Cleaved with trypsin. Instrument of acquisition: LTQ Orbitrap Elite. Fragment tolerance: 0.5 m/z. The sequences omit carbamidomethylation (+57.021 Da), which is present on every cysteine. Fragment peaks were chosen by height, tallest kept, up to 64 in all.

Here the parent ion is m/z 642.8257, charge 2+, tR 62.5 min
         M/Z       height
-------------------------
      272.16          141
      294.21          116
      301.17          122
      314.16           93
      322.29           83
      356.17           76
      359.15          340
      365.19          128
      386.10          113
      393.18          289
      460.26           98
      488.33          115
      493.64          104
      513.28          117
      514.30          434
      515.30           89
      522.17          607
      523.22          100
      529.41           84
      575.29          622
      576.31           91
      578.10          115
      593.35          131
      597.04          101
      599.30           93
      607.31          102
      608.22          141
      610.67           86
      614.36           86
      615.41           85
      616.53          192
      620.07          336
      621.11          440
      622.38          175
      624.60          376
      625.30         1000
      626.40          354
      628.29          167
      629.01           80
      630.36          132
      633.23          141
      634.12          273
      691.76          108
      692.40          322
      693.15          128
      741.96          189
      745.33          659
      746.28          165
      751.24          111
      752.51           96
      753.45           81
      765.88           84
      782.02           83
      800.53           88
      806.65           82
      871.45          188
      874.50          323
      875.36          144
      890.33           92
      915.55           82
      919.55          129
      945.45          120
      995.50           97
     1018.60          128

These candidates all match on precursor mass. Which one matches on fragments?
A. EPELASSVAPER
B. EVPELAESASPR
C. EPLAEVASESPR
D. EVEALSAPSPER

The answer is C, EPLAEVASESPR.

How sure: firm
Fragment assignments: 272.16 = y2 +PR, 359.15 = y3 +S, 488.33 = y4 +E, 575.29 = y5 +S, 745.33 = y7 +VA, 874.50 = y8 +E, 945.45 = y9 +A, 628.29 = y6-H2O, 393.18 = b4-H2O, 522.17 = b5-H2O, 692.40 = b7-H2O, 995.50 = b10-H2O, 523.22 = b5-H2O 13C, 576.31 = y5 13C, 746.28 = y7 13C, 875.36 = y8 13C